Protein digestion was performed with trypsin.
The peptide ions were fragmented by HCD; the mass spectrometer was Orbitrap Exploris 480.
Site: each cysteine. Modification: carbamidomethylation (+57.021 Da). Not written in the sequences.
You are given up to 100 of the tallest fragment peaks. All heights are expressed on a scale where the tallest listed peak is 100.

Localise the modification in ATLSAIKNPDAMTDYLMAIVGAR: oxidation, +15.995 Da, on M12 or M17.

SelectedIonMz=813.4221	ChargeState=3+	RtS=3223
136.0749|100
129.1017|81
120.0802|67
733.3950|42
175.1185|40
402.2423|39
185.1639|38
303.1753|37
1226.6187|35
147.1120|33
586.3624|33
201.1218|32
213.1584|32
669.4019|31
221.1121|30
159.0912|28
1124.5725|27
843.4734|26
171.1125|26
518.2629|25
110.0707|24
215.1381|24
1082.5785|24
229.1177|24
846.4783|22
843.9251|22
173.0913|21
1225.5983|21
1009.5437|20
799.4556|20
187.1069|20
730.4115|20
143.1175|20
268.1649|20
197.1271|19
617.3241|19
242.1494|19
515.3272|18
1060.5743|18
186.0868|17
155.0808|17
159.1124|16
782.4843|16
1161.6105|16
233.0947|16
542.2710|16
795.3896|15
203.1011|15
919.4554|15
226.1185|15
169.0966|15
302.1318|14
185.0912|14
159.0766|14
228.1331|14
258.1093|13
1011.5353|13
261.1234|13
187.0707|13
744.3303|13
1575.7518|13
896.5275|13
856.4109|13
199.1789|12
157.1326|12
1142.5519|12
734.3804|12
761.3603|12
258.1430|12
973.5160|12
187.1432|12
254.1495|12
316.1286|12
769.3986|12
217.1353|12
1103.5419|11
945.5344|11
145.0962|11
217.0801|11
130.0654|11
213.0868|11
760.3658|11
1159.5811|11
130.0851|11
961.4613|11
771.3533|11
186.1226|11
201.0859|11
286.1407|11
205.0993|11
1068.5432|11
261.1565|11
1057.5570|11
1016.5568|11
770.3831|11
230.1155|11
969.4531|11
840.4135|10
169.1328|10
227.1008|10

The site that agrees with y7 at 733.3950, y8 at 846.4783 and y11 at 1225.5983 is M17 and not M12. The site of modification is M17; the peptide is ATLSAIKNPDAMTDYLM[Oxidation]AIVGAR.

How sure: secure, 99%
Identified fragments:
175.1185	y1
303.1753	y3
402.2423	y4
515.3272	y5
586.3624	y6
733.3950	y7
846.4783	y8
1009.5437	y9
1124.5725	y10
1225.5983	y11
173.0913	b2
799.4556	b8
896.5275	b9
1011.5353	b10
1082.5785	b11
1068.5432	b20²⁺
669.4019	y7-CH4SO
782.4843	y8-CH4SO
1060.5743	y10-CH4SO
155.0808	b2-H2O
268.1649	b3-H2O
1575.7518	b15-NH3
145.0962	a2
228.1331	internal VGA
136.0749	immonium Y